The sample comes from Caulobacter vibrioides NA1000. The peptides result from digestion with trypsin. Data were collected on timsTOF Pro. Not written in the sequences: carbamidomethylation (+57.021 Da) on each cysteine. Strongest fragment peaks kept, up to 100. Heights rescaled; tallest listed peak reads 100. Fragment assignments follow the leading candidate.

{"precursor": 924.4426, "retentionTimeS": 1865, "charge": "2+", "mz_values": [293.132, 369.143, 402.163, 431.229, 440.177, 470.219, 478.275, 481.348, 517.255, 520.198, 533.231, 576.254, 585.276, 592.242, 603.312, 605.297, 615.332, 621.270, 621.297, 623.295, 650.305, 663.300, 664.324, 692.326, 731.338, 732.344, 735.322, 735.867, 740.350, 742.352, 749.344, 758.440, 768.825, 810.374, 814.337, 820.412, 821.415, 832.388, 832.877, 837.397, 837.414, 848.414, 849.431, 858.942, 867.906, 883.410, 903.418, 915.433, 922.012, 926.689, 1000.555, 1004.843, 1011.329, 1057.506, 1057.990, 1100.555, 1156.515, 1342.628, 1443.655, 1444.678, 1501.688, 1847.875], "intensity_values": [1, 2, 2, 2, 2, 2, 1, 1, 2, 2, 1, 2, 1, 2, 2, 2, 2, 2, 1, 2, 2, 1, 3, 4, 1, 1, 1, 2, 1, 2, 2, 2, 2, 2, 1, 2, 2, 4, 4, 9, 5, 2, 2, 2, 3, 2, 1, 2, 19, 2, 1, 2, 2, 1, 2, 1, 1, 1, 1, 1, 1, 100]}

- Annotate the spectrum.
  603.312,y5+
621.297,b6+
623.295,b12++
663.300,y12-NH3++
692.326,b7+
731.338,b8-H2O+
740.350,y6+
742.352,y14-NH3++
749.344,b8+
832.388,y15++
837.397,b16++
837.414,y7+
848.414,b9+
867.906,y16++
915.433,p-H2O++
1342.628,y12+
1443.655,y13+
1847.875,p+

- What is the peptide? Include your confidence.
  IAYGTDAGVYPHGWNAR, firm

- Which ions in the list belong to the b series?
  b6, b7, b8, b9, b12 and b16.

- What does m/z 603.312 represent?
  The peak at m/z 603.312 is the ion y5+, which here means the last 5 residues (GWNAR), charge 1+.

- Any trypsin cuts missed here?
  Zero missed sites.

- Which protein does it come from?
  Metallo-dependent hydrolase (CCNA_03225, A0A0H3CCS1), residues 341 to 357.